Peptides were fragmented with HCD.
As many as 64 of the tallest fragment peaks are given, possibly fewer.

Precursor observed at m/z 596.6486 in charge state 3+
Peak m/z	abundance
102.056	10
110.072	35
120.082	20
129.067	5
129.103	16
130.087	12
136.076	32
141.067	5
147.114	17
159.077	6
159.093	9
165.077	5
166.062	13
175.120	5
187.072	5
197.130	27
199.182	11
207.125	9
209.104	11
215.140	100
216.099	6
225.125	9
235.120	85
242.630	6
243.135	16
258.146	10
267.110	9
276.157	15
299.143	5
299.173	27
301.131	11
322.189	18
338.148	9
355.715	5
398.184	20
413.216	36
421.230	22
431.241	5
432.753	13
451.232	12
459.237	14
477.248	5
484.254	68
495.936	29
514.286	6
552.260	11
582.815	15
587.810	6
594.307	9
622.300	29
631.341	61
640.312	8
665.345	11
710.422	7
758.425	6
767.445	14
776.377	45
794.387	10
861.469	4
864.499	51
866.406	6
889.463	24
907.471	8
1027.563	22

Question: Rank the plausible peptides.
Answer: HFELPHYPGLLAHQ[+0.9840]K
Probability: 0.99

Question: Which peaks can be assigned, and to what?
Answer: 102.056 -> imm. E | 110.072 -> imm. H | 120.082 -> imm. F | 129.103 -> y1-H2O | 130.087 -> y1-NH3 | 136.076 -> imm. Y | 147.114 -> y1 | 242.630 -> y4++ | 258.146 -> y2-H2O | 276.157 -> y2 | 299.173 -> y5++ | 322.189 -> internal LAH | 338.148 -> internal AHQ[+0.9840] | 355.715 -> y6++ | 398.184 -> internal PHY | 413.216 -> y3 | 432.753 -> y8++ | 451.232 -> internal LAHQ[+0.9840] | 477.248 -> internal ELPH | 484.254 -> y4 | 514.286 -> y9++ | 552.260 -> internal PHYPG | 582.815 -> y10++ | 631.341 -> y11++ | 665.345 -> internal PHYPGL | 710.422 -> y6 | 767.445 -> y7 | 864.499 -> y8 | 1027.563 -> y9